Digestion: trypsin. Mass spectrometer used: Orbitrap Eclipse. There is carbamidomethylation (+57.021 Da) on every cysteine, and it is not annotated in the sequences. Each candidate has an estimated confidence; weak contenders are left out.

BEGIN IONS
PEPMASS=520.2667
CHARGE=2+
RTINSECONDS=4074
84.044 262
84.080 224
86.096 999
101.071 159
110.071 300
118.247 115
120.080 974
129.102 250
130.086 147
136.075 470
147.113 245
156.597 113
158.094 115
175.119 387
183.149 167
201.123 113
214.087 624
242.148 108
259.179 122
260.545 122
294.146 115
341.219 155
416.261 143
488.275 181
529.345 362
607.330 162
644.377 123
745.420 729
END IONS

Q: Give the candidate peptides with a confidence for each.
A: FM(ox)TDLLQR (confidence 0.99)

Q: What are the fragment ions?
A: 175.119 [y1], 416.261 [y3], 529.345 [y4], 644.377 [y5], 745.420 [y6], 158.094 [y1-NH3], 242.148 [internal LQ], 84.044 [immonium Q-NH3], 86.096 [immonium L/I], 101.071 [immonium Q], 120.080 [immonium F]

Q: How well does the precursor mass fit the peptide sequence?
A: Calculation gives m/z 520.2657, hence an error of +2.0 ppm.